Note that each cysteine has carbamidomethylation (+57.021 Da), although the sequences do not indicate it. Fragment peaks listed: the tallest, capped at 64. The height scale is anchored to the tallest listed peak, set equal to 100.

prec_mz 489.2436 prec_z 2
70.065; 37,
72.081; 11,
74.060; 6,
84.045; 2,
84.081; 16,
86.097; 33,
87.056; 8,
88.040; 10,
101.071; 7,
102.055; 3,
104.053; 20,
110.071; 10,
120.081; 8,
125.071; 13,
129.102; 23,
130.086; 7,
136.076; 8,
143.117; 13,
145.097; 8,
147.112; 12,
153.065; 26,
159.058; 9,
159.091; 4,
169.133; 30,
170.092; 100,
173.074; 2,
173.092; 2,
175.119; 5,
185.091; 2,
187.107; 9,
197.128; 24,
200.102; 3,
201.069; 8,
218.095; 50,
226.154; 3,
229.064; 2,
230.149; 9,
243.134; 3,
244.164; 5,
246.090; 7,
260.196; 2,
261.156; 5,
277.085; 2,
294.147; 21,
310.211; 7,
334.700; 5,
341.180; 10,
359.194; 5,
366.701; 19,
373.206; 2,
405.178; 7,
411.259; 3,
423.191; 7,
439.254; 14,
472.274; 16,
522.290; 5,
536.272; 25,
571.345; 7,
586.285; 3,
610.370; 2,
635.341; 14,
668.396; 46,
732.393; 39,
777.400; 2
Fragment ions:
* 70.065 = imm. P
* 72.081 = imm. V
* 84.045 = imm. E-H2O
* 84.081 = imm. K-NH3
* 86.097 = imm. L/I
* 87.056 = a1
* 102.055 = imm. E
* 104.053 = imm. M
* 129.102 = y1-H2O
* 130.086 = y1-NH3
* 147.112 = y1
* 218.095 = a2
* 229.064 = b2-NH3
* 230.149 = y2-CH4SO
* 246.090 = b2
* 294.147 = y2
* 310.211 = PVL internal
* 334.700 = y6-CH4SO 2+
* 359.194 = y3-CH4SO
* 366.701 = y6 2+
* 405.178 = y3-H2O
* 423.191 = y3
* 439.254 = PVLE internal
* 472.274 = y4-CH4SO
* 536.272 = y4
* 571.345 = y5-CH4SO
* 586.285 = PVLEM(ox) internal
* 635.341 = y5
* 668.396 = y6-CH4SO
* 732.393 = y6
Best match: NMPVLEM(ox)K (firm)
PTMs: oxidation on M7 | Calculated mass: 976.4722 Da | Precursor error: +0.5 ppm | Share of listed intensity explained: 58% | Neutral mass: 976.473 Da

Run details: Origin (species): Mytilus edulis. Digestion was done with trypsin. Acquisition instrument: Q Exactive.